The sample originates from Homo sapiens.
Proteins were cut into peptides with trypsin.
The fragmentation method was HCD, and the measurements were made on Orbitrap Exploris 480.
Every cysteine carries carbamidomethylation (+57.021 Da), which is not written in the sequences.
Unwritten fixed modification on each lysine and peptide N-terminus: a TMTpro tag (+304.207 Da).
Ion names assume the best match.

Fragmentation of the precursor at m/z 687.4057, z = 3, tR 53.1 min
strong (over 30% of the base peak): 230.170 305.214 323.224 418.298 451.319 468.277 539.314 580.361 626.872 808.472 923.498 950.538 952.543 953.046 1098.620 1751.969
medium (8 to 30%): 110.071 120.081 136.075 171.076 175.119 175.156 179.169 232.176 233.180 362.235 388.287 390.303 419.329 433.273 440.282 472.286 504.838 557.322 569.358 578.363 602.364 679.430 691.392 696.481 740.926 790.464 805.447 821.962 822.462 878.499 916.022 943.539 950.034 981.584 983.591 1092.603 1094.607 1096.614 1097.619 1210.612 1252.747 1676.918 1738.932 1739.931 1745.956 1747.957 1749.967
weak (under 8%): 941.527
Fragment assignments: 451.319 y1 +K | 580.361 y2 +E | 679.430 y3 +V | 808.472 y4 +E | 923.498 y5 +D | 1210.612 y8 +GTE | 821.962 y9^2+ +K | 418.298 b1 +L | 504.838 b4^2+ +KGT | 569.358 b5^2+ +E | 1252.747 b6 +D | 626.872 b6^2+ | 691.392 b7^2+ +E | 740.926 b8^2+ +V | 805.447 b9^2+ +E | 790.464 y4-H2O | 390.303 a1 | 305.214 intact tag | 822.462 y9^2+ isotope
Peptide candidates: {"LKGTEDEVEK": "99%"}
Mass error: -1.5 ppm; Share of listed intensity explained: 36%; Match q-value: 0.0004; Protein's organism: Homo sapiens; Precursor neutral mass: 2059.195 Da; Residues whose order the peaks leave open: G3-T4